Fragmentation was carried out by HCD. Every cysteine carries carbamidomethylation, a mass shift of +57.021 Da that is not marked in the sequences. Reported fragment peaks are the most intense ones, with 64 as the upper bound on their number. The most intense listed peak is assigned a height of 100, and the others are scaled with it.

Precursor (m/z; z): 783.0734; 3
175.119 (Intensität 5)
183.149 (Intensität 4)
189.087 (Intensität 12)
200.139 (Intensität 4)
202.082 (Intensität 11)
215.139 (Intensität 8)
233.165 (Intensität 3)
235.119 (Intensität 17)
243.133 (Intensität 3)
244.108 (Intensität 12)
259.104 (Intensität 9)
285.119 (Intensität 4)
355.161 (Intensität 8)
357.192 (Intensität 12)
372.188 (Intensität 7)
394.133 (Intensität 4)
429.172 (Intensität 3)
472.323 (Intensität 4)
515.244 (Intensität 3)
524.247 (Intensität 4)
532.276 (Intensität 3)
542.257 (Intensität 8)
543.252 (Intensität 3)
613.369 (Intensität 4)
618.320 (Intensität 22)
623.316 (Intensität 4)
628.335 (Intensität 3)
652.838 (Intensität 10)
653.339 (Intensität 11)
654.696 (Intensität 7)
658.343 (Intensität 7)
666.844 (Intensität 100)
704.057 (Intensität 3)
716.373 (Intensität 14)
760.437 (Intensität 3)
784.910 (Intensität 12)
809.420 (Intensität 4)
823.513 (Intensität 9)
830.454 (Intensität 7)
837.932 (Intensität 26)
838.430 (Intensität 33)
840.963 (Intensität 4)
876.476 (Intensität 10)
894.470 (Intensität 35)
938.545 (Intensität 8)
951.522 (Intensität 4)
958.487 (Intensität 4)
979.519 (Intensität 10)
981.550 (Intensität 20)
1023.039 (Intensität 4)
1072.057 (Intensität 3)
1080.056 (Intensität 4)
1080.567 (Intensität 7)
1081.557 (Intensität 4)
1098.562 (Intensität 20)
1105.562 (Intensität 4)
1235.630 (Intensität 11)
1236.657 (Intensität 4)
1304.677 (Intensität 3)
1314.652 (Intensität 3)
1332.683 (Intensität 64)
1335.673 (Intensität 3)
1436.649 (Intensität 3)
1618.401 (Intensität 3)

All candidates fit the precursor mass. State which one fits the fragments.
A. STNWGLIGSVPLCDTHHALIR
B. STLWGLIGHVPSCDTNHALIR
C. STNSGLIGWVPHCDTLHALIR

Option C: STNSGLIGWVPHCDTLHALIR.

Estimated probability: 99%
Peak labels: 175.119 = y1 | 189.087 = b2 | 202.082 = internal NS | 215.139 = internal TL | 235.119 = internal PH | 244.108 = internal GW | 259.104 = internal NSG | 285.119 = b3-18 | 357.192 = internal IGW | 372.188 = internal NSGL | 429.172 = b5-18 | 472.323 = y4 | 542.257 = b6-18 | 618.320 = y10^2+ | 666.844 = y11^2+ | 716.373 = y12^2+ | 809.420 = y13^2+ | 823.513 = y7 | 837.932 = y14^2+ | 838.430 = y14^2+ isotope | 894.470 = y15^2+ | 938.545 = y8 | 979.519 = y17^2+ | 1023.039 = y18^2+ | 1080.056 = y19^2+ | 1080.567 = y9-18 | 1081.557 = y9-17 | 1098.562 = y9 | 1235.630 = y10 | 1332.683 = y11